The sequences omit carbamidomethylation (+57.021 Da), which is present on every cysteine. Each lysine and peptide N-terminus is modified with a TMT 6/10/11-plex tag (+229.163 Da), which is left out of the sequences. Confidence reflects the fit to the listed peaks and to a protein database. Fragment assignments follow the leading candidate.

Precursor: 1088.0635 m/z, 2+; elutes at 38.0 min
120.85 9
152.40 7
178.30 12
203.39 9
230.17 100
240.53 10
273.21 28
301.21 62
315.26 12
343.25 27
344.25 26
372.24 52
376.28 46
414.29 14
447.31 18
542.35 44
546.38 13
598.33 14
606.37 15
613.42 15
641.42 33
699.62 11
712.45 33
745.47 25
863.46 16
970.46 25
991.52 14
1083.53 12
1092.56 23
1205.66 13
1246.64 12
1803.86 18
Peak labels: y1 376.28 | y3 606.37 | y5 863.46 | y6 991.52 | y7 1092.56 | y8 1205.66 | y13 1803.86 | b1 301.21 | b2 372.24 | b4 598.33 | b7 970.46 | b8 1083.53 | a1 273.21 | a2 344.25 | whole tag 230.17
Hits:
1. AAPEEQDLTQEQTEK | almost certain
Modifications: only the fixed ones
Formula: C86[13C]8H153N21[15N]2O35
Precursor error: +0.7 ppm
Matched intensity: 60%
Bond coverage: 9 of 14
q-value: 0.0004
From protein: FAS-associated factor 2 (Faf2, Q3TDN2)
Protein positions: 2-16
Observed mass: 2174.112 Da
Order not fixed by the main ion series: P3-E4, E5-D7, E11-Q12, T13-E14

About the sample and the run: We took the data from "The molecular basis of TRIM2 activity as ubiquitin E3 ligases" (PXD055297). The study covers Homo sapiens and Mus musculus. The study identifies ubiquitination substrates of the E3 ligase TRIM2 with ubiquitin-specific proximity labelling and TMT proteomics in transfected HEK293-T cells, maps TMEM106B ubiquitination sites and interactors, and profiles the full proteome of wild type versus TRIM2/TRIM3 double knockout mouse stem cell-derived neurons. Proteins were proteolysed with trypsin. Method used for fragmentation: HCD.